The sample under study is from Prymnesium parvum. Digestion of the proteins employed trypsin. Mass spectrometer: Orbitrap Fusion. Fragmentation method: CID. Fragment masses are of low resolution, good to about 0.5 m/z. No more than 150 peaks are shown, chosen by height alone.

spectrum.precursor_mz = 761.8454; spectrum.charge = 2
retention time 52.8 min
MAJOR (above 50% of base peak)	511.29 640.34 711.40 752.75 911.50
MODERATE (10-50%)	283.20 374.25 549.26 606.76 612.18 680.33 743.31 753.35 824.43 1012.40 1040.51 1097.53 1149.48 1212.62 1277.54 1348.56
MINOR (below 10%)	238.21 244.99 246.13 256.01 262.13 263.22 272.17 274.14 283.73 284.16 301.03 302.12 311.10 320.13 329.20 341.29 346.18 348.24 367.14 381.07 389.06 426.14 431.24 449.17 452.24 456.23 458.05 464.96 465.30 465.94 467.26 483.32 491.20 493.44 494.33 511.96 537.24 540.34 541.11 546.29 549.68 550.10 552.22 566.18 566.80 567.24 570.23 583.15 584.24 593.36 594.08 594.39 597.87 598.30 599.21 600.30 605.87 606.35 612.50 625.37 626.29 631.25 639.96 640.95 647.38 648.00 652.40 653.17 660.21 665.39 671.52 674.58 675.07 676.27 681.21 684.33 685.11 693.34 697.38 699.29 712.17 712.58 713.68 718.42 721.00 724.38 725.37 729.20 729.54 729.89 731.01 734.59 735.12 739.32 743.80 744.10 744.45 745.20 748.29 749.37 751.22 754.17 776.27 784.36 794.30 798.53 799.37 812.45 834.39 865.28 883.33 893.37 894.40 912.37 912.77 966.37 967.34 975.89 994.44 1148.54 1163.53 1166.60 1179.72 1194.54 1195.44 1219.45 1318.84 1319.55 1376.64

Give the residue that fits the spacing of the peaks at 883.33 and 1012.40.
Observed difference: 129.07. Matching residue: glutamate (E). Residue mass: 129.04.

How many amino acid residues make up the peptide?
13 residues.

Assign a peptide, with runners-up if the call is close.
YFDGESLAEHQAR
Confidence: 0.99

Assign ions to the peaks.
246.13 -> y2 | 283.20 -> a2 | 311.10 -> b2 | 374.25 -> y3 | 426.14 -> b3 | 511.29 -> y4 | 549.26 -> y10^2 | 584.24 -> a5 | 606.76 -> y11^2 | 612.18 -> b5 | 640.34 -> y5 | 680.33 -> y12^2 | 693.34 -> y6-H2O | 699.29 -> b6 | 711.40 -> y6 | 752.75 -> prec-H2O^2 | 794.30 -> b7-H2O | 824.43 -> y7 | 883.33 -> b8 | 894.40 -> y8-NH3 | 911.50 -> y8 | 912.37 -> y8 13C | 994.44 -> b9-H2O | 1012.40 -> b9 | 1040.51 -> y9 | 1097.53 -> y10 | 1149.48 -> b10 | 1194.54 -> y11-H2O | 1212.62 -> y11 | 1277.54 -> b11 | 1348.56 -> b12

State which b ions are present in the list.
b2, b3, b5, b6, b8, b9, b10, b11 and b12.

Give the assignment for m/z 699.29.
m/z 699.29 = b6; the first 6 residues (YFDGES), charge 1+.